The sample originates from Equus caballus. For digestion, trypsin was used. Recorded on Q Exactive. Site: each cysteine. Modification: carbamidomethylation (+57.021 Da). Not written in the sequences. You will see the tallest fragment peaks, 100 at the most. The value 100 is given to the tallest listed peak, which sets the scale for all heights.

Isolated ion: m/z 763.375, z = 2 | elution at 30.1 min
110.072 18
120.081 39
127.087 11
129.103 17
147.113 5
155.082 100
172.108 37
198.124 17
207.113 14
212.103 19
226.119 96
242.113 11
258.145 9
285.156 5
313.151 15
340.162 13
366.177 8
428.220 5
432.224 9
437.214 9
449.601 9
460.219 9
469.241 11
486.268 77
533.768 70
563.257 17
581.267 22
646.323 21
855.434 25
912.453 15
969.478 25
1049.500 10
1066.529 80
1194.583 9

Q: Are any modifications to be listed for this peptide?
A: The answer is no.

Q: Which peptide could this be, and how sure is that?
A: FSPGAPGGPGSQPNQK
ID confidence: 0.99

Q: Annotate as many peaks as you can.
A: 147.11 is y1 | 486.27 is y4 | 855.43 is y8 | 428.22 is y8(2+) | 912.45 is y9 | 969.48 is y10 | 1066.53 is y11 | 533.77 is y11(2+) | 1194.58 is y13 | 646.32 is y14(2+) | 460.22 is b5 | 129.10 is y1-H2O | 258.15 is y2-NH3 | 469.24 is y4-NH3 | 1049.50 is y11-NH3 | 207.11 is a2 | 432.22 is a5 | 127.09 is int. PG-CO | 155.08 is int. PG | 198.12 is int. QP-CO | 212.10 is int. PN | 226.12 is int. QP | 242.11 is int. SPG | 313.15 is int. SQP | 340.16 is int. QPN | 366.18 is int. PGGPG | 437.21 is int. PGAPGG | 581.27 is int. PGSQPN | 120.08 is Imm-F

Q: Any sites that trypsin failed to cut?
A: None present.

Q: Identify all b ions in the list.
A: b5.

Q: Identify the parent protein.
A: Zyxin (ZYX, F7DZB2), residues 376 to 391.

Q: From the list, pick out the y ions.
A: y1, y4, y8, y9, y10, y11, y13 and y14.